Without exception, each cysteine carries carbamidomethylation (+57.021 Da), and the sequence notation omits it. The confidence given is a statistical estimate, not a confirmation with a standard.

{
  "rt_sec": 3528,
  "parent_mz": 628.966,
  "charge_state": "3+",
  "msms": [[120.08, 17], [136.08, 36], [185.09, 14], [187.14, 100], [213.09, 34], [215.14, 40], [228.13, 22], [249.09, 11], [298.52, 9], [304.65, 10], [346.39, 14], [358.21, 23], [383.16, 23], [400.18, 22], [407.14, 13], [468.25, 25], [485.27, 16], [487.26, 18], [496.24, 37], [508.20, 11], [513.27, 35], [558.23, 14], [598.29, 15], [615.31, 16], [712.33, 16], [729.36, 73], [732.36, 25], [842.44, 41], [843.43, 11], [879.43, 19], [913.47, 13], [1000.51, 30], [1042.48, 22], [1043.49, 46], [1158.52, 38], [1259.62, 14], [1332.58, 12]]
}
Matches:
1. TLYTM(+15.99)MQSALNQEGGPK | medium, 65%
2. TLYTMM(+15.99)QSALNQEGGPK | very low, 35%
Positional isomers that this scan does not fully resolve.
Species: Aspergillus oryzae
Fragment annotation for the leading candidate: 136.08 (immonium Y) | 187.14 (a2) | 215.14 (b2) | 228.13 (internal LN) | 249.09 (internal TM(+15.99)) | 358.21 (y4) | 407.14 (internal M(+15.99)MQ) | 487.26 (y5) | 598.29 (y6-NH3) | 615.31 (y6) | 712.33 (y7-NH3) | 729.36 (y7) | 842.44 (y8) | 913.47 (y9) | 1000.51 (y10) | 1259.62 (y12)

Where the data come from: The study's record names Lathyrus oleraceus and Aspergillus oryzae RIB40. The peptides result from digestion with trypsin. For these measurements the instrument was Orbitrap Exploris 480.